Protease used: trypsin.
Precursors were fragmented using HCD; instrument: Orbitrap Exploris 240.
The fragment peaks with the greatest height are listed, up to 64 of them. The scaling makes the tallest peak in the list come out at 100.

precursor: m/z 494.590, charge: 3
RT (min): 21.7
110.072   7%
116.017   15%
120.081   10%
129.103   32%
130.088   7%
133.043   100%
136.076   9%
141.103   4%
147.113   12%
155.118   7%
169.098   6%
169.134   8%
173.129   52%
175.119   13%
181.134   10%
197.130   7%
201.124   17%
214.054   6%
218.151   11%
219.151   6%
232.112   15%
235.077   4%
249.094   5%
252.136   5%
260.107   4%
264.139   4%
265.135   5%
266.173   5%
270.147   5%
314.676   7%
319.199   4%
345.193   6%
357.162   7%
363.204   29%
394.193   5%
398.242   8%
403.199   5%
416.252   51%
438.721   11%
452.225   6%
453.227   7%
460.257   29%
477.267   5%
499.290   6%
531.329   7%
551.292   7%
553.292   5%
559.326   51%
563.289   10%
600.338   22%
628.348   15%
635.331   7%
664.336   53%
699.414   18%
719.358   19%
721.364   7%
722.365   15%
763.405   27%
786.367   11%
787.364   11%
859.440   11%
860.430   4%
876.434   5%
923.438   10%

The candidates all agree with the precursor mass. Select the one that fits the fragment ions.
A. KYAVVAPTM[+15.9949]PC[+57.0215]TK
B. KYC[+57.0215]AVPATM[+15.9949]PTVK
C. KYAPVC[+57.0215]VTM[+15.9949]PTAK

It's C: KYAPVC[+57.0215]VTM[+15.9949]PTAK. The counts of b and y ions that match are 2 for A, 3 for B and 12 for C.

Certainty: high
Annotated peaks: 129.103: y(1)-H2O; 130.088: y(1)-NH3; 133.043: imm C(cam); 136.076: imm Y; 147.113: y(1); 201.124: y(2)-NH3; 218.151: y(2); 252.136: internal-PTA-H2O; 270.147: internal-PTA; 319.199: y(3); 345.193: b(3)-H2O; 357.162: internal-PVC[+57.0215]; 363.204: b(3); 398.242: y(4)-H2O; 416.252: y(4); 460.257: b(4); 499.290: y(5)-CH4SO; 531.329: a(5); 559.326: b(5); 563.289: y(5); 600.338: y(6)-CH4SO; 664.336: y(6); 719.358: b(6); 763.405: y(7); 859.440: y(8)-CH4SO; 923.438: y(8)